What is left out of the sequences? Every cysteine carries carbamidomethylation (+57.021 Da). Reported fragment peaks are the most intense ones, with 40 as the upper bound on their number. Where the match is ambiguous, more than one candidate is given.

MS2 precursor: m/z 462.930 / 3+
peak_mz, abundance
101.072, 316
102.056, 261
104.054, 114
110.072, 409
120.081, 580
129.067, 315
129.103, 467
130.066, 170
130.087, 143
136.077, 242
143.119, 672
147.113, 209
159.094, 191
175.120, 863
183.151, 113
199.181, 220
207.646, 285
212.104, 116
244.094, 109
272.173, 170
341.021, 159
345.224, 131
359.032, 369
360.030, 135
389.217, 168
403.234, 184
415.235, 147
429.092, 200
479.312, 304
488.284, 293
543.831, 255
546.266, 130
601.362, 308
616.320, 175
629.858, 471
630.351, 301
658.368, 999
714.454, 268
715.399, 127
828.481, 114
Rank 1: AGGDETK(+14.02)LLVVDR (0.85)
Modifications: methylation on K7
Formula: C59H103N17O21
Explained intensity: 43%
Bond coverage: 9 of 12
Taxon: Homo sapiens
Observed mass: 1385.768 Da
Residues the ladder does not order: G3-D4, T6-K7, V11-D12
Annotation: 175.120 y1 +R, 389.217 y3 +VD, 488.284 y4 +V, 601.362 y5 +L, 714.454 y6 +L, 479.312 y8^2+ +TK(+14.02), 543.831 y9^2+ +E, 629.858 y11^2+ +GD, 658.368 y12^2+ +G, 129.067 b2 +AG, 101.072 a2, 102.056 imm. E

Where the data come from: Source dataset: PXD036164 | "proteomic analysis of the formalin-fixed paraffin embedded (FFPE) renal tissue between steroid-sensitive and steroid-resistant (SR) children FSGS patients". The biological material was derived from Homo sapiens. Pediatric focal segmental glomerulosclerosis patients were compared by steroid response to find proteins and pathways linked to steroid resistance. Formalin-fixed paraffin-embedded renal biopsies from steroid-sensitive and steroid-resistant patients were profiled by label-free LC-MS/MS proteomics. The sample: material: kidney biopsy, formalin-fixed paraffin-embedded; clinical group: focal segmental glomerulosclerosis (children). Proteolytic enzyme: trypsin. Instrument used: Q Exactive HF. Fragmentation used: HCD.